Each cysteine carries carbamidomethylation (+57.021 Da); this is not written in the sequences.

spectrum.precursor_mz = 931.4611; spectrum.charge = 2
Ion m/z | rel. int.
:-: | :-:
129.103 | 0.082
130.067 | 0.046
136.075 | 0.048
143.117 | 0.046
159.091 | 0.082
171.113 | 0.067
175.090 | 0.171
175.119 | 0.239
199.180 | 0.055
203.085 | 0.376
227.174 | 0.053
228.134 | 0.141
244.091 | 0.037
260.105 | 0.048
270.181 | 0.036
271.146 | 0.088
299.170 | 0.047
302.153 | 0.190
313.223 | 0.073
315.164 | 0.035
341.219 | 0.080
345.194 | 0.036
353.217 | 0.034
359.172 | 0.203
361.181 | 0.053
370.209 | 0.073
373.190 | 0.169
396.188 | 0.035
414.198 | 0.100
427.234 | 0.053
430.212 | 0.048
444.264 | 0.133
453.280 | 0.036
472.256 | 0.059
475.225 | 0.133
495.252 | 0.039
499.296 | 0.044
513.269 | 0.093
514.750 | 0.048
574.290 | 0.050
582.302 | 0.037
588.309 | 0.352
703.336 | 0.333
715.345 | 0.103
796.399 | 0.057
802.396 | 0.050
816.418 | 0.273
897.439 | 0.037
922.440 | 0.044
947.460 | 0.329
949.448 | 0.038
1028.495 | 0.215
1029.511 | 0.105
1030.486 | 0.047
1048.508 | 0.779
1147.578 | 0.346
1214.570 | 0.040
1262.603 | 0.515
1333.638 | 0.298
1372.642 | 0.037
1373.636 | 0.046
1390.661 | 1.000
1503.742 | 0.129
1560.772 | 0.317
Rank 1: MAVGLGADVTMIDLNADR
Match confidence: firm
PTMs: none | Elemental formula: C77H132N22O27S2 | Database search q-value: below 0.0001 | From protein: Alanine dehydrogenase (BATR1942_13785, A0ABM5M0W5) | Protein's organism: Bacillus atrophaeus | Neutral mass: 1860.908 Da | Order not shown by the fragments: M1-A2, A16-D17
Fragment annotation:
| m/z | ion |
|---|---|
| 1390.661 | y13 |
| 1048.508 | y9 |
| 1262.603 | y11 |
| 203.085 | b2 |
| 588.309 | y5 |
| 1147.578 | y10 |
| 703.336 | y6 |
| 947.460 | y8 |
| 1560.772 | y15 |
| 1333.638 | y12 |
| 816.418 | y7 |
| 175.119 | y1 |
| 1028.495 | b11-H2O |
| 359.172 | b4 |
| 302.153 | b3 |
| 175.090 | a2 |
| 228.134 | int LN |
| 444.264 | a5 |
| 475.225 | y4 |
| 1503.742 | y14 |
| 715.345 | b8 |
| 414.198 | int DLNA |
| 341.219 | int AVGL |
| 171.113 | int AV |
| 472.256 | b5 |
| 796.399 | b9-H2O |
| 361.181 | y3 |
| 574.290 | y10^2 |
| 299.170 | int LNA |
| 143.117 | int AV-CO |
| 1373.636 | y13-NH3 |
| 244.091 | int GAD |
| 582.302 | b7-H2O |
| 1372.642 | y13-H2O |
| 270.181 | int VGL |

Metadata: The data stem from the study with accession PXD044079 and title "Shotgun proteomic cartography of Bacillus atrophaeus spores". Derived from Bacillus atrophaeus ATCC 9372. Sample conditions: strain: ATCC 9372; material: spores; extract: SDS-PAGE single band, trypsin digest. The peptides come from proteins digested with trypsin. Acquired on Q Exactive HF.